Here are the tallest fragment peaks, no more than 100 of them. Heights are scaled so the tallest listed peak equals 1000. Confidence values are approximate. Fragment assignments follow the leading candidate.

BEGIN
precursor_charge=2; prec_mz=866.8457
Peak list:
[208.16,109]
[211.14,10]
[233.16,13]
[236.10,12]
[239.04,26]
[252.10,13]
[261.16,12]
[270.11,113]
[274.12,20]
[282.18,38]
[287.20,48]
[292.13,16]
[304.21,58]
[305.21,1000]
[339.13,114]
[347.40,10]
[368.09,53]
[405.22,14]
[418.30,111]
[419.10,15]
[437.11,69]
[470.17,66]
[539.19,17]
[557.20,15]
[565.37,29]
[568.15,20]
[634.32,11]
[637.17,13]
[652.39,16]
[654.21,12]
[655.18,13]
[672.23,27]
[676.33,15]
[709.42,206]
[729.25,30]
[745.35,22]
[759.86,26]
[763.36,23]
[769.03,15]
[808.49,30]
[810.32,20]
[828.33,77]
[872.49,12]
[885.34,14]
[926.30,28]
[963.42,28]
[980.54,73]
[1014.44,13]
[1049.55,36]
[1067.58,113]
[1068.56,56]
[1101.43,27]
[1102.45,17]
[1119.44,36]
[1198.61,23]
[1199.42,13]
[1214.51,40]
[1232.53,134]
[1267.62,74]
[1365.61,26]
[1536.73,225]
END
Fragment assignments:
- 208.16: y_2 +GK(+4)
- 305.21: y_3 +P
- 418.30: y_4 +L
- 565.37: y_5 +F
- 652.39: y_6 +S
- 709.42: y_7 +G
- 808.49: y_8 +V
- 980.54: y_10 +DG
- 1067.58: y_11 +S
- 1198.61: y_12 +M
- 1365.61: y_13 +S(ph)
- 239.04: b_2 +S(ph)A
- 368.09: b_3 +E
- 287.20: y_3-H2O
- 1049.55: y_11-H2O
- 1267.62: y_13-H3PO4
- 634.32: y_13-H3PO4^2
- 270.11: b_3-H3PO4
- 437.11: b_4-H3PO4
- 568.15: b_5-H3PO4
- 655.18: b_6-H3PO4
- 926.30: b_9-H3PO4
- 211.14: internal-LP
- 233.16: internal-FL-CO
- 261.16: internal-FL
- 274.12: internal-GSF-H2O
- 292.13: internal-GSF
- 405.22: internal-GSFL
Proposed peptide: S(ph)AES(ph)MSDGVGSFLPGK(+4)
Probability correct: 99%
Modifications: phosphorylation on S1, phosphorylation on S4 and a SILAC label on K16
Formula: C66H103[2H]4N17O31P2S
Monoisotopic mass: 1731.6766 Da
Error: +0.1 ppm
Intensity explained: 65%
Bonds covered: 12 of 15
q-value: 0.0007
Organism: Homo sapiens
Neutral mass: 1731.677 Da
Order not fixed by the main ion series: S1-A2, D7-G8, G15-K16

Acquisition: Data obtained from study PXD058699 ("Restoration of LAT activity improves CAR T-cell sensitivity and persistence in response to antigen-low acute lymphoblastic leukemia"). Species: Homo sapiens. Peptides were produced with trypsin as the protease. Acquisition instrument: Q Exactive HF-X. Fragments with a clear isotope pattern were recalculated as singly charged ions.